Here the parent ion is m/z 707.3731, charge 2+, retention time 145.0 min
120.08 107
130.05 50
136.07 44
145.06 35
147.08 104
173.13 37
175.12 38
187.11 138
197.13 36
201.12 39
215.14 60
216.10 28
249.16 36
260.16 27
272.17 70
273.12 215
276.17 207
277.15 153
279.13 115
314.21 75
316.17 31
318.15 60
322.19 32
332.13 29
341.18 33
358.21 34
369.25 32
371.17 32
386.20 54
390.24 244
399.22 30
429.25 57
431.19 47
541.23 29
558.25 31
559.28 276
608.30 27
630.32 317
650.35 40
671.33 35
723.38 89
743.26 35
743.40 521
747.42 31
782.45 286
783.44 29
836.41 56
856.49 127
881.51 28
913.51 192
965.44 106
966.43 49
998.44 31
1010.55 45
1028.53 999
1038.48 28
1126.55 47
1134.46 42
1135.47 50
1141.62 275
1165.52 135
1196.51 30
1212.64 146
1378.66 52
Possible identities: {"SGQLDGIIAPADTR": 0.99}
Cleavages seen: 10 of 13; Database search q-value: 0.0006; Specificity: one end was not made by the enzyme; Order taken from the database: S1-G2, P10-D12
Fragment annotation:
  1028.53 y_10
  743.40 y_7
  630.32 y_6
  559.28 y_5
  1141.62 y_11
  273.12 b_3
  276.17 y_2
  913.51 y_9
  856.49 y_8
  386.20 b_4
  175.12 y_1
  145.06 b_2
  671.33 b_7
  358.21 a_4
  558.25 b_6
  399.22 int. LDGI
  541.23 b_6-NH3

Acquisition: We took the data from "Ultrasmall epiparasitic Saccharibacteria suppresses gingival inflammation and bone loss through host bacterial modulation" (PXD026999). Species of origin: Schaalia odontolytica. Sample conditions: material: cell wall; medium: brain heart infusion (BHI) broth; time: 24 h growth; extract: mutanolysin-released cell wall proteins. Digestion of the proteins employed trypsin. Acquisition was done on Orbitrap Fusion.